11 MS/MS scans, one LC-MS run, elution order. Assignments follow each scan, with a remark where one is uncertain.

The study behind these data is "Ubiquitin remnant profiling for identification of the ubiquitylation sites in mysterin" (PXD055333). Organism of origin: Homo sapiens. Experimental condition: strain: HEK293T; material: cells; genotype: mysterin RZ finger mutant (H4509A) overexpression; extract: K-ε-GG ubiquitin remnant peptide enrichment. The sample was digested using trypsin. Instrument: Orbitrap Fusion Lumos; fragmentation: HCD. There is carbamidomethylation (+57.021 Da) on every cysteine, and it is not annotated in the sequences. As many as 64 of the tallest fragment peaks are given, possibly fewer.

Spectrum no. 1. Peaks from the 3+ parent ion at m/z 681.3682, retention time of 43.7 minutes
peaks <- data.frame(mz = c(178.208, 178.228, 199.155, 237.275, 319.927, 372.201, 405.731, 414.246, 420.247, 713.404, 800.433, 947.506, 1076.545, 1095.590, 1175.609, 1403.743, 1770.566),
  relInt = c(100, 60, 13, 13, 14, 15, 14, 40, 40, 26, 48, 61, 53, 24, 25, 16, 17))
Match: GRPSGK[GG]GIVEFSGK[GG]PAAR, probability 0.35
Peak labels: y4 414.246 | y6 713.404 | y7 800.433 | y8 947.506 | y9 1076.545 | y10 1175.609 | b10 1095.590

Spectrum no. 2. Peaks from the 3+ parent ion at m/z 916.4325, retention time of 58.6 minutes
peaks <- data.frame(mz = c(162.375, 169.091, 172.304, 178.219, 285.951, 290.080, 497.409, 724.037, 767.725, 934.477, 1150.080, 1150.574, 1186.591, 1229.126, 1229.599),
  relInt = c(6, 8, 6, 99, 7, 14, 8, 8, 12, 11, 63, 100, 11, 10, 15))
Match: CESAPGCGVWQRPVIDNPNYK[GG]GK at M+1, probability 0.55
Peak labels: y7 934.477 | y19++ 1150.080 | y21++ 1229.126 | b2 290.080 | y19++ isotope 1150.574

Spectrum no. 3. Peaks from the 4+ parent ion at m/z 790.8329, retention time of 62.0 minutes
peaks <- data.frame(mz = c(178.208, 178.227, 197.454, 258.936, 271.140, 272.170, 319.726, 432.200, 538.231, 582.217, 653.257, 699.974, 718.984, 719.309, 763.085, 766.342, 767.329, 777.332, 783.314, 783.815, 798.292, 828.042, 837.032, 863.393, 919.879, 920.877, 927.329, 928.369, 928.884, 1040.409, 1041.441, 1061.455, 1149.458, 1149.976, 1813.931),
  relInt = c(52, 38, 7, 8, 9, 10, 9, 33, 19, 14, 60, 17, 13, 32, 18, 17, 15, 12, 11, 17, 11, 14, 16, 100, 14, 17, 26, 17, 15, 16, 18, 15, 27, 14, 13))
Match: VDDHDSEEICLDHLCK[GG]GCPLN[Deamidated]GSCSK, probability 0.90
PTMs: a diglycine remnant of ubiquitin on K16 and deamidation on N21; Monoisotopic mass: 3159.3002 Da; Cleavages seen: 10 of 25
Peak labels: y5 538.231 | y6 653.257 | y7 766.342 | y8 863.393 | y8++ 432.200 | b5 582.217 | b7 798.292 | b8 927.329 | b9 1040.409 | b13++ 783.314 | b15++ 919.879 | b18++ 1149.458 | b13++ isotope 783.815

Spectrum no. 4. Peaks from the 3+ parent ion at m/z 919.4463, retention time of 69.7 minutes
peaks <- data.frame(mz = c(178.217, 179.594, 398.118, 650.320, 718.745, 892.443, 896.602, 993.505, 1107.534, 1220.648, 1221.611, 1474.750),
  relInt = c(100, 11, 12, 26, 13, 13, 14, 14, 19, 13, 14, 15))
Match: VEPMTYLGSSQNEVLNTK[GG]PDYQK at M+1, probability 0.60
Peak labels: y5 650.320 | y6 892.443 | y7 993.505 | y8 1107.534 | y9 1220.648

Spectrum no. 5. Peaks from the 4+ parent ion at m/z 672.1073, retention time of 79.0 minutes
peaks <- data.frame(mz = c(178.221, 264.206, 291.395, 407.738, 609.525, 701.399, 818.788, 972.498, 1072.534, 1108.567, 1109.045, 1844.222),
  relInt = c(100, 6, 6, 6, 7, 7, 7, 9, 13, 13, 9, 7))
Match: LGSLVAAEWRPEEGFVELK[GG]SPAGK at M+1, probability 0.50 / LGSLVAAEWRPEEGFVELKSPAGK[GG] at M+1, probability 0.05
Peak labels (top candidate): y6 701.399 | y7++ 407.738 | y16++ 972.498 | y18++ 1072.534

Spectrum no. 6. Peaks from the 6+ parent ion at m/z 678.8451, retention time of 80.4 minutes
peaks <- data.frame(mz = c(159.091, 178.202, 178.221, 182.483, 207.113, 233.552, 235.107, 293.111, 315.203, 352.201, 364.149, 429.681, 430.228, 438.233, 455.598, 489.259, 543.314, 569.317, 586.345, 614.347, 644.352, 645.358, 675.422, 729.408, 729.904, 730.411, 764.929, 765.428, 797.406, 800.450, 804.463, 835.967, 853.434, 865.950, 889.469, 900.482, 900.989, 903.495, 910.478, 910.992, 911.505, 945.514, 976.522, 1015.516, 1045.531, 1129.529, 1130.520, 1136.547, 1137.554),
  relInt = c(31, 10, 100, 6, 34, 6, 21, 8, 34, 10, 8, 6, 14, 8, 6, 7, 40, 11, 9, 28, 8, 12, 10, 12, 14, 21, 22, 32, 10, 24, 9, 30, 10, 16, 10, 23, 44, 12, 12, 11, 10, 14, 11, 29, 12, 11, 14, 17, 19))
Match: TLHPLLEDGCIEDDPAPHK[GG]K[GG]VGFVGISNWALDPAK, probability 0.25
Peak labels: y3 315.203 | y4 430.228 | y5 543.314 | y6 614.347 | b3 352.201 | b6 675.422 | b7 804.463 | b9 976.522 | b10 1136.547 | imm W 159.091 | b10 isotope 1137.554

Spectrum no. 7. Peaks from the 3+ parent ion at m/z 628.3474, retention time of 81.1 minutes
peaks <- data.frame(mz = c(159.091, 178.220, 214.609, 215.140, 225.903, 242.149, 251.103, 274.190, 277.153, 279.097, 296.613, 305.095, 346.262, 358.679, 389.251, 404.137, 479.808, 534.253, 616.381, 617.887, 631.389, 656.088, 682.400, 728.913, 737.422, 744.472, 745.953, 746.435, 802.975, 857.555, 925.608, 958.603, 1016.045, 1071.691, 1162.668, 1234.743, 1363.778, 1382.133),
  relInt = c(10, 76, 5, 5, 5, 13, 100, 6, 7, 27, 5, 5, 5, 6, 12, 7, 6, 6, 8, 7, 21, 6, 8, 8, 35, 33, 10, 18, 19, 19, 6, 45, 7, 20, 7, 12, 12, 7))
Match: DYIQEYLTLLK[GG]K[GG]K, probability 0.55 / DYIQEYLTLLK[GG]KK[GG], probability 0.05
Peak labels (top candidate): y2 389.251 | y3 631.389 | y4 744.472 | y5 857.555 | y6 958.603 | y6++ 479.808 | y7 1071.691 | y8 1234.743 | y8++ 617.887 | y9 1363.778 | y9++ 682.400 | y10++ 746.435 | y11++ 802.975 | b2 279.097 | y10-H2O++ 737.422 | a2 251.103 | LT internal 215.140 | IQ internal 242.149 | YI internal 277.153 | YIQE internal 534.253

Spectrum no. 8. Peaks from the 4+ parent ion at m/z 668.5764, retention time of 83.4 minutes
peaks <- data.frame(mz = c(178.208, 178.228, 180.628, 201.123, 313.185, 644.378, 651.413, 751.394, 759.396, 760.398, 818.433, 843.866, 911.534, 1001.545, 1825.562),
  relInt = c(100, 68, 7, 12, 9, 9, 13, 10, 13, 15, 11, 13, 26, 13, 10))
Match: ISPEQHWDFTAEDLK[GG]DLGEIGR at M+1, probability 0.60
Peak labels: y6 644.378 | y7 759.396 | y8 1001.545 | b2 201.123 | y7 isotope 760.398

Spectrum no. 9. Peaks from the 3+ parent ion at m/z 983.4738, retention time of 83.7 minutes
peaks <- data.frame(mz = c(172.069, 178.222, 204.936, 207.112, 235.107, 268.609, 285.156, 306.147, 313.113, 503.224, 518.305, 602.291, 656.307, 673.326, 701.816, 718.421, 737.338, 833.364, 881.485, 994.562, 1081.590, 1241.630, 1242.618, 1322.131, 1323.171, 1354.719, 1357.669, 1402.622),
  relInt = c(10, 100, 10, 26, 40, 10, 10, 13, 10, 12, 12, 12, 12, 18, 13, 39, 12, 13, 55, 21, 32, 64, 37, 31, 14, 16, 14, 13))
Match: AYAPSGNFVACGGLDNICSIYSLK[GG]TR, probability 0.90
PTMs: a diglycine remnant of ubiquitin on K24; Monoisotopic mass: 2947.3957 Da; Cleavages seen: 9 of 25; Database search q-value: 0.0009; Specificity: one end was not made by the enzyme
Peak labels: y3 518.305 | y5 718.421 | y6 881.485 | y7 994.562 | y8 1081.590 | y9 1241.630 | y10 1354.719 | y23++ 1322.131 | y24++ 1357.669 | b2 235.107 | b3 306.147 | a2 207.112 | PSGNF internal 503.224 | PSGNFV internal 602.291

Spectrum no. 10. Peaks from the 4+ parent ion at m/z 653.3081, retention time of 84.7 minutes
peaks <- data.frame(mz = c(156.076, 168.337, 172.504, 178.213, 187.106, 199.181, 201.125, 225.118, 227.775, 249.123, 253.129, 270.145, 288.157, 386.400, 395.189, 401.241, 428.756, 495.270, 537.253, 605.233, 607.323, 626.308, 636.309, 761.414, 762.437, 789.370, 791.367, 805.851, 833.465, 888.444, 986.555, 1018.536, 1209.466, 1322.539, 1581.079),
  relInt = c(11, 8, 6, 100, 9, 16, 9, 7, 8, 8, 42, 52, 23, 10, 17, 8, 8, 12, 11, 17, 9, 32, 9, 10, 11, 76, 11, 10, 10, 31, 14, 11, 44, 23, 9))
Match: SSLLGSGDWHQYYDIVYMK[GG]PH, probability 0.90
PTMs: a diglycine remnant of ubiquitin on K19; Monoisotopic mass: 2609.2009 Da; Cleavages seen: 8 of 20; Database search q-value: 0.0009; Specificity: one end was not made by the enzyme
Peak labels: y1 156.076 | y2 253.129 | y3 495.270 | y4 626.308 | y5 789.370 | y5++ 395.189 | y6 888.444 | b3 288.157 | b4 401.241 | b3-H2O 270.145 | SL internal 201.125 | YMK[GG] internal 537.253

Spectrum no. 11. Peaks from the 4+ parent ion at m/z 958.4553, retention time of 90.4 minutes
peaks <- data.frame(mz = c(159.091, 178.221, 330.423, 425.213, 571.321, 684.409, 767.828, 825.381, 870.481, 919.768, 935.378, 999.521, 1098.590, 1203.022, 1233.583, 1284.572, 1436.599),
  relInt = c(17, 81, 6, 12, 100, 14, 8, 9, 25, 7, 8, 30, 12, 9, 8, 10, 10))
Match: GPM[Oxidation]SMK[GG]EVDEQMLAIQSKN[Deamidated]SSYFVEWIPNNVK, probability 0.35 / GPM[Oxidation]SMK[GG]EVDEQ[Deamidated]MLAIQSKNSSYFVEWIPNNVK, probability 0.10 / GPM[Oxidation]SMK[GG]EVDEQMLAIQ[Deamidated]SKNSSYFVEWIPNNVK, probability 0.10
Peak labels (top candidate): y5 571.321 | y6 684.409 | y7 870.481 | y8 999.521 | y9 1098.590 | b21-H2O++ 1203.022 | b22-H2O++ 1284.572 | PNNV internal 425.213 | imm W 159.091